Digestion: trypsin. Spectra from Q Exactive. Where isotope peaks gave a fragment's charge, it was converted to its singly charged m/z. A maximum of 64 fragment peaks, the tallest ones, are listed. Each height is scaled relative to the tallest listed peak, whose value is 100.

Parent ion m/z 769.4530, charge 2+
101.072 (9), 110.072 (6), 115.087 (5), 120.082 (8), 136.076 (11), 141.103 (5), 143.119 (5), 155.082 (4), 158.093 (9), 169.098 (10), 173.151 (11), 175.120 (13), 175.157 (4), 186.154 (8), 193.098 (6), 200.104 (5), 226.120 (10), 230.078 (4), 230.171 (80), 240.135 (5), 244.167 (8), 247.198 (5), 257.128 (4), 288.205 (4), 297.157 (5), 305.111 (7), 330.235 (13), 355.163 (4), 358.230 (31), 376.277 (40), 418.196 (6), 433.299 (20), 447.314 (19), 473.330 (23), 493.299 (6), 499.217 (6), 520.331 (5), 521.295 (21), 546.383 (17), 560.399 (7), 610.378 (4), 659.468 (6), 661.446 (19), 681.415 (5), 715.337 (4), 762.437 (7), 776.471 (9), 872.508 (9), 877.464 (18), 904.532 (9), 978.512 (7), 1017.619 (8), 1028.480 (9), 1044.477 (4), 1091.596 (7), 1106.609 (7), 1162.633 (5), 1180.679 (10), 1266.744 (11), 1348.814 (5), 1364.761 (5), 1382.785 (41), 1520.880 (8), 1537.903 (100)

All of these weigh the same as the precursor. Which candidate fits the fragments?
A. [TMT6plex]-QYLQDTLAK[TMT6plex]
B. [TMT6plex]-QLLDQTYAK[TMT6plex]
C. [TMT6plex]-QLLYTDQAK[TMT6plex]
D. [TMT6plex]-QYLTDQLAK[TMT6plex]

A. b and y ions that find a matching peak: 15 for A, 7 for B, 6 for C and 11 for D.

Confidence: very strong, 99%
Peak labels:
ion	m/z
y(1)	376.277
y(2)	447.314
y(3)	560.399
y(4)	661.446
y(5)	776.471
y(6)	904.532
y(7)	1017.619
y(8)	1180.679
b(1)	358.230
b(2)	521.295
b(4)	762.437
b(5)	877.464
b(6)	978.512
b(7)	1091.596
b(8)	1162.633
a(1)	330.235
a(2)	493.299
precursor	1537.903
Imm-Q	101.072
Imm-Y	136.076
whole tag	230.171